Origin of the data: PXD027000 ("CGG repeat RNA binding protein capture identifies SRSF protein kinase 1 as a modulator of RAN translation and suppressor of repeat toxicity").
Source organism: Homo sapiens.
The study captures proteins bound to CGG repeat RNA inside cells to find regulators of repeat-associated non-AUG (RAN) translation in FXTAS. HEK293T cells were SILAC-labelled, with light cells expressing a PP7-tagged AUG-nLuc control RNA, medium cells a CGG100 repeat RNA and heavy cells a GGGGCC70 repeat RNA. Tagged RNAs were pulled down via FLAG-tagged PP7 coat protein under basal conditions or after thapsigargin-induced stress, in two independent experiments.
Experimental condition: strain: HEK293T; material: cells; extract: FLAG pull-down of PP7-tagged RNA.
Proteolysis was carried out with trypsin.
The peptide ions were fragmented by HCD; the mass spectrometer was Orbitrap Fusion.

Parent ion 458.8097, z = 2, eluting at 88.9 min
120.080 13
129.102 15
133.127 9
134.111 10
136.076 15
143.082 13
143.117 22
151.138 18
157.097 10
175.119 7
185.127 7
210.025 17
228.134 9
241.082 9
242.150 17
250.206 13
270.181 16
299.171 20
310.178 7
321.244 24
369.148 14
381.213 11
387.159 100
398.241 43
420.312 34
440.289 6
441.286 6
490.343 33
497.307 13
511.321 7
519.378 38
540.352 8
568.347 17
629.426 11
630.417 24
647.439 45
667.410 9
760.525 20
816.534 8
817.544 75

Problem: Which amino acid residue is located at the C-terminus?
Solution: That is lysine (K).

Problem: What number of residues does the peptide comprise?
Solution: 9 residues in total.

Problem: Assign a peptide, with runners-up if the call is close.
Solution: VGLQVVAVK[+4.0251]
Probability: 99%
Runners-up: none

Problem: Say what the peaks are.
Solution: 817.544: y8 | 647.439: y6 | 398.241: b4 | 519.378: y5 | 420.312: y4 | 630.417: y6-17 | 321.244: y3 | 299.171: int(GLQ) | 760.525: y7 | 151.138: y1 | 242.150: int(LQ) | 270.181: b3 | 129.102: a2 | 497.307: b5 | 250.206: y2 | 381.213: b4-17 | 157.097: b2 | 134.111: y1-17 | 133.127: y1-18 | 667.410: b7 | 228.134: int(QV) | 440.289: int(LQVV)

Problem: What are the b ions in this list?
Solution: b2, b3, b4, b5 and b7.

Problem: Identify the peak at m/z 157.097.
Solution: m/z: 157.097 | Ion: b2 | Description: the first 2 residues (VG), charge 1+